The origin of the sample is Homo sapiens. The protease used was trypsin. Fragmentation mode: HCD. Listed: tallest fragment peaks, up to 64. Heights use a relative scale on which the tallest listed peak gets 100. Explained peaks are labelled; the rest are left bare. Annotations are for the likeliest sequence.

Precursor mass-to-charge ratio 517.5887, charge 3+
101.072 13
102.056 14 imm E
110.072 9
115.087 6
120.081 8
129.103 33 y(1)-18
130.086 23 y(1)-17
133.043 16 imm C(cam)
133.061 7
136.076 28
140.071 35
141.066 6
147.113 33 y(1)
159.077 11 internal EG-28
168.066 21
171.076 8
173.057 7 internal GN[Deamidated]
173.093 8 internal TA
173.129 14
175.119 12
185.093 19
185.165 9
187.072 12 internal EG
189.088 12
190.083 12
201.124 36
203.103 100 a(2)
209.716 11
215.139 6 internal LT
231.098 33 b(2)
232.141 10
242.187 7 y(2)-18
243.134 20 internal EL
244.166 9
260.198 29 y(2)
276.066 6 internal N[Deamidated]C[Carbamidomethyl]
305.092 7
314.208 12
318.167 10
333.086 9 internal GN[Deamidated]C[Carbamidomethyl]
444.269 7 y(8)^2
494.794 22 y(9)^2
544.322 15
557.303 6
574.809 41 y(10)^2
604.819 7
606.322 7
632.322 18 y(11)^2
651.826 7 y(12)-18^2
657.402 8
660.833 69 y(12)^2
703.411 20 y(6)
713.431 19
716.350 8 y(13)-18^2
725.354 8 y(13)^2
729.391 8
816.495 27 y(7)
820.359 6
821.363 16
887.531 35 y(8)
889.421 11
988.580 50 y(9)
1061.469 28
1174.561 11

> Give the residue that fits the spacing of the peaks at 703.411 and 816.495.
Spacing 113.084 -> leucine or isoleucine (L/I), residue mass 113.084.

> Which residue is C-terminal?
Lysine (K)

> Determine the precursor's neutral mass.
Evaluating 3 × (m/z − 1.00728) gives 1549.744 Da.

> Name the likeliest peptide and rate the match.
TEGN[Deamidated]C[Carbamidomethyl]TALTRGELK
Probability correct: 99%

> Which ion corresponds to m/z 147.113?
At m/z 147.113 the ion is y(1), which denotes the last residue (K), charge 1+.

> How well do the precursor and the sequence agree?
+2.3 ppm, based on a calculated m/z of 517.5875.

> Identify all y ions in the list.
y1, y2, y6, y7, y8, y9, y10, y11, y12 and y13.

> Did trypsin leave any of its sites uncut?
1 missed, following R10.